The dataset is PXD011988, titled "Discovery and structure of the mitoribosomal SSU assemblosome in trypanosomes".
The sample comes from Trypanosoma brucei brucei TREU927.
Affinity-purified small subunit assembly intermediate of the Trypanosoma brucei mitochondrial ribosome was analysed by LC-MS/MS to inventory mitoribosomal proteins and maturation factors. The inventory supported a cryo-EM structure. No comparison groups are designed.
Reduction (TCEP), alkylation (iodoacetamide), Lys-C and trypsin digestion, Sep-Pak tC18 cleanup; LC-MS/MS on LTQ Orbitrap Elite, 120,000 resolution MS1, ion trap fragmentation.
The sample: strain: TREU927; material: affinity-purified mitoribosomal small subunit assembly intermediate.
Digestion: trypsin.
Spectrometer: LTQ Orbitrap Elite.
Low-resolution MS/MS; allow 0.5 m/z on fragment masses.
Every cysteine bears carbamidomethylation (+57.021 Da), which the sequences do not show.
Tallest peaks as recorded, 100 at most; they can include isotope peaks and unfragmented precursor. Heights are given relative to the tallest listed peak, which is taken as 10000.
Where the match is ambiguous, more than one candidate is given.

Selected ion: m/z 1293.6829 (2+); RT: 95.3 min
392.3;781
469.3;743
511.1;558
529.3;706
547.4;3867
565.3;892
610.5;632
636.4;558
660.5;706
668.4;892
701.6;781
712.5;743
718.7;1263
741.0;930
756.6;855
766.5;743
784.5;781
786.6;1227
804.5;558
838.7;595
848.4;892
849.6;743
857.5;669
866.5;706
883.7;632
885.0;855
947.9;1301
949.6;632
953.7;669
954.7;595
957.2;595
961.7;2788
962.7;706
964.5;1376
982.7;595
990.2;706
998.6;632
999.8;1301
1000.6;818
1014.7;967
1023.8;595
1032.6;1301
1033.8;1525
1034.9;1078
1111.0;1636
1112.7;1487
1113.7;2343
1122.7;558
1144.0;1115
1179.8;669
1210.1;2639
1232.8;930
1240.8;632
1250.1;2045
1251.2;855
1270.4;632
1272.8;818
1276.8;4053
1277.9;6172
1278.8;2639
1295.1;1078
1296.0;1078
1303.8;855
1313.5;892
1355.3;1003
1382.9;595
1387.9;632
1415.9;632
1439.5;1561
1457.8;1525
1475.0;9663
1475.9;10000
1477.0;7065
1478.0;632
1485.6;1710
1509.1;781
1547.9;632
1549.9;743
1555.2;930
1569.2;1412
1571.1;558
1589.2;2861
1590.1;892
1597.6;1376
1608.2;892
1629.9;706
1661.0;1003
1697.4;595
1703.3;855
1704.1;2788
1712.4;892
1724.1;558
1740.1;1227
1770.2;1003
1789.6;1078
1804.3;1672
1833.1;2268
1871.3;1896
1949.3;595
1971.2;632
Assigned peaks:
547.4 → y5
610.5 → b6-17
660.5 → y6
866.5 → b8-18
961.7 → y9
962.7 → y9+i
982.7 → b9-17
999.8 → b9
1000.6 → b9+i
1014.7 → y10-18
1032.6 → y10
1112.7 → b10
1179.8 → y11
1276.8 → y12
1457.8 → y14-17
1475.0 → y14
1475.9 → y14+i
1571.1 → y15-17
Likeliest peptide: VLVDSLQEDLPTPFALMGISLDGR
Probability correct: 90%
Formula: C115H188N28O37S | Precursor error: +3.9 ppm | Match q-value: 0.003 | Protein: Uncharacterized protein (Tb11.02.0600, Q386K1) | Residues: 251-274 | Observed mass: 2585.351 Da